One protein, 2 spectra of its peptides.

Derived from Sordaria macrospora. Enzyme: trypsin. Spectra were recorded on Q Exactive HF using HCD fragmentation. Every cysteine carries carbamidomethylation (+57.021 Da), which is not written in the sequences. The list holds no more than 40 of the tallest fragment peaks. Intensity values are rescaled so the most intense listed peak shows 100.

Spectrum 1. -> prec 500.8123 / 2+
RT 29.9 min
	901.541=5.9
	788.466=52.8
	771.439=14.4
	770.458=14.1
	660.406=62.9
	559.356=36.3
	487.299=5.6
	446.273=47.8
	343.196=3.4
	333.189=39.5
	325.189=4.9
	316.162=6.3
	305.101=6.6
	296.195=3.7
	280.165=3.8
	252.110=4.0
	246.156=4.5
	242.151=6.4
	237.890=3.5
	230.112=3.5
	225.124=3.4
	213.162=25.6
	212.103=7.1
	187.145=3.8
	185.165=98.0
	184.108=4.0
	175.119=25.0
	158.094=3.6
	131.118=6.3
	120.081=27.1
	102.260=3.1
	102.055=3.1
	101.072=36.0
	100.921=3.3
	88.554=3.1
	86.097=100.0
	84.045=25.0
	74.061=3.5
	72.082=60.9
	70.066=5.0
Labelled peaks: 175.119: y1 +R | 246.156: y2 +A | 333.189: y3 +S | 446.273: y4 +I | 559.356: y5 +L | 660.406: y6 +T | 788.466: y7 +Q | 901.541: y8 +L | 213.162: b2 +VL | 158.094: y1-NH3 | 316.162: y3-NH3 | 770.458: y7-H2O | 771.439: y7-NH3 | 185.165: a2 | 212.103: int(QT-H2O) | 230.112: int(QT) | 242.151: int(LQ) | 325.189: int(LQT-H2O) | 343.196: int(LQT) | 72.082: imm V | 74.061: imm T | 84.045: imm Q-NH3 | 86.097: imm L/I | 101.072: imm Q
Possible sequences:
1) VLQTLISAR [very high, 99%]

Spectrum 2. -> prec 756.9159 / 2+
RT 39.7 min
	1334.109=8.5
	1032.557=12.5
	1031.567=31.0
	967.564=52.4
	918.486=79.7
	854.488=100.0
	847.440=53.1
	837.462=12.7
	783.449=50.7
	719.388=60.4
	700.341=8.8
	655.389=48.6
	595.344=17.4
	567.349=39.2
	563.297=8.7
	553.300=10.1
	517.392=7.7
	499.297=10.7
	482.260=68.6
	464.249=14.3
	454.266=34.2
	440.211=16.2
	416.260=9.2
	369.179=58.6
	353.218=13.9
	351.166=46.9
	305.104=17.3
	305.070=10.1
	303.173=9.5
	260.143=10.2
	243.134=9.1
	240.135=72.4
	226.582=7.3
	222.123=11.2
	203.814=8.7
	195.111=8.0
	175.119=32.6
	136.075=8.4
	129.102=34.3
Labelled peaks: 175.119: y1 +R | 303.173: y2 +Q | 416.260: y3 +I | 563.297: y4 +M[Oxidation] | 719.388: y6 +GV | 847.440: y7 +Q | 918.486: y8 +A | 1031.567: y9 +L | 240.135: b2 +[Gln->pyro-Glu]-QK | 369.179: b3 +E | 482.260: b4 +L | 595.344: b5 +L | 499.297: y4-CH4SO | 655.389: y6-CH4SO | 783.449: y7-CH4SO | 854.488: y8-CH4SO | 967.564: y9-CH4SO | 222.123: b2-H2O | 351.166: b3-H2O | 464.249: b4-H2O | 454.266: a4 | 567.349: a5 | 243.134: int(EL)
Possible sequences:
1) [Gln->pyro-Glu]-QKELLAQGVM[Oxidation]IQR [very high, 99%]

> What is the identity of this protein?
Eukaryotic translation initiation factor 3 subunit C (NIP1, A0A8S8ZJD4).

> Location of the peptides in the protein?
VLQTLISAR (306-314), QKELLAQGVMIQR (587-599).

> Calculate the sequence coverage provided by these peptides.
Covered: 22 of 876 residues = 3%.